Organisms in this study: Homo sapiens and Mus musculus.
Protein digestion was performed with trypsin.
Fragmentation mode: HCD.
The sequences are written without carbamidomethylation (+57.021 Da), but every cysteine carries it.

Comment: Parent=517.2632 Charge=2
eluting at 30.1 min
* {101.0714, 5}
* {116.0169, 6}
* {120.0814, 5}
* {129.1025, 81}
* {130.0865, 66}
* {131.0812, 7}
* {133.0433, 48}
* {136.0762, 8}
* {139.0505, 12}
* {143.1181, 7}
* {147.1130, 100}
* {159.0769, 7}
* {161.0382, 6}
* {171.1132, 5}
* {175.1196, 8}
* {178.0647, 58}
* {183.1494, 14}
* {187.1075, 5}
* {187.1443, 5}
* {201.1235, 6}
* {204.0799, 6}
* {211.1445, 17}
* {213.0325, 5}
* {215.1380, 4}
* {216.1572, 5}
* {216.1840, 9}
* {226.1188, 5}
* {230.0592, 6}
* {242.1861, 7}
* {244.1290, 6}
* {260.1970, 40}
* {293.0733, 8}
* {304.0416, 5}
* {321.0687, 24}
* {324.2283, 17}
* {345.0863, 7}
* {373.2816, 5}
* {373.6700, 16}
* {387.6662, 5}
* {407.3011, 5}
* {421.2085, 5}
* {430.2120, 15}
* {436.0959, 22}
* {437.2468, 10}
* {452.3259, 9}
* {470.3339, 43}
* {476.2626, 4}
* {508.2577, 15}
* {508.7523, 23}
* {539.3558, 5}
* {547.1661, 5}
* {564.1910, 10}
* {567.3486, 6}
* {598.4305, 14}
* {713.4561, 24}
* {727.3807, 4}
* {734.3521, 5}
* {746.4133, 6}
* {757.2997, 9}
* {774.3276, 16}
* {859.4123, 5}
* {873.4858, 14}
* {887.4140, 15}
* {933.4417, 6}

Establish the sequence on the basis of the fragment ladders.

The precursor has m/z 517.2632 and charge 2+, which gives a neutral mass of 1032.512 Da.

y series, reading in from the C-terminus, initial value water plus a proton (19.018):
y1 147.1130: +128.0952 = K
y2 260.1970: +113.0840 = L/I
y3 373.2816: +113.0846 = L/I
y4 470.3339: +97.0523 = P
y5 598.4305: +128.0966 = K
y6 713.4561: +115.0256 = D
y7 873.4858: +160.0297 = C(+57.02)
Intact peptide (MH+) less the final y ion: 160.03 = C(+57.02)

b ladder as read from the N-terminus, with a proton (1.007) as the base:
b2 321.0687: +320.0614 = a mass that would fit C(+57.02) + C(+57.02)
b3 436.0959: +115.0272 = D
b4 564.1910: +128.0951 = K
b6 774.3276: +210.1366 = a mass that would fit L/I + P
b7 887.4140: +113.0864 = L/I
End of the b ladder to MH+ - H2O: 128.09 = K

For the matched peptide, CCDKPLLK, the calculated mass is 1032.510 Da. The steps do not tell L from I, so the letters chosen there are not shown by the ladders.

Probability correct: 99%
Peaks accounted for:
  147.1130 y1
  260.1970 y2
  373.2816 y3
  470.3339 y4
  598.4305 y5
  713.4561 y6
  873.4858 y7
  437.2468 y7^2
  321.0687 b2
  436.0959 b3
  564.1910 b4
  774.3276 b6
  387.6662 b6^2
  887.4140 b7
  129.1025 y1-H2O
  130.0865 y1-NH3
  242.1861 y2-H2O
  452.3259 y4-H2O
  547.1661 b4-NH3
  757.2997 b6-NH3
  133.0433 a1
  293.0733 a2
  859.4123 a7
  508.2577 precursor-H2O^2
  508.7523 precursor-NH3^2
  183.1494 int. PL-CO
  211.1445 int. PL
  244.1290 int. DK
  324.2283 int. PLL